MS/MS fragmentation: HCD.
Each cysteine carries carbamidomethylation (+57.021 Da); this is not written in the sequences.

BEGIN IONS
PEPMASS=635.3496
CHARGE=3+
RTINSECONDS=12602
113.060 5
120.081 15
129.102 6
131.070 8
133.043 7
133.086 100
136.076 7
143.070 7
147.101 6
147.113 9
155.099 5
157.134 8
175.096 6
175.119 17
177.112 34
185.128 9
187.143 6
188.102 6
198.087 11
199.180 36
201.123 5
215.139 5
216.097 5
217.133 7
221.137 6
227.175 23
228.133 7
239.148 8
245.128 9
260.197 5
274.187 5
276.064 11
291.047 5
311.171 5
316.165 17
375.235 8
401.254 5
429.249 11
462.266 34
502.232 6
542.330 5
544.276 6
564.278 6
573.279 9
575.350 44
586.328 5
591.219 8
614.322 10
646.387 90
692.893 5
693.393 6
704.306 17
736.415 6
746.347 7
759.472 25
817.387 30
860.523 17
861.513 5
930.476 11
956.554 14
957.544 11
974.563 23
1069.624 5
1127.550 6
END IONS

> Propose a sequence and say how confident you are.
ILCDPFAINTLALSTVR
Probability correct: 99%
Alternative assignments: none found

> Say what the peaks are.
175.119 [y1] | 274.187 [y2] | 375.235 [y3] | 462.266 [y4] | 575.350 [y5] | 646.387 [y6] | 759.472 [y7] | 860.523 [y8] | 974.563 [y9] | 227.175 [b2] | 502.232 [b4] | 746.347 [b6] | 817.387 [b7] | 930.476 [b8] | 956.554 [y9-H2O] | 1069.624 [y10-H2O] | 692.893 [y13-H2O²⁺] | 693.393 [y13-NH3²⁺] | 1127.550 [b10-H2O] | 199.180 [a2] | 157.134 [internal AI-CO] | 185.128 [internal AI] | 187.143 [internal TL-CO] | 188.102 [internal NT-CO] | 198.087 [internal NT-H2O] | 201.123 [internal LS] | 215.139 [internal TL] | 216.097 [internal NT] | 217.133 [internal PF-CO] | 228.133 [internal IN] | 245.128 [internal PF] | 276.064 [internal CD] | 316.165 [internal PFA] | 429.249 [internal PFAI] | 120.081 [F immonium] | 133.043 [C(cam) immonium]

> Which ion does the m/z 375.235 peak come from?
You are looking at y3 at m/z 375.235, which corresponds to the last 3 residues (TVR), charge 1+.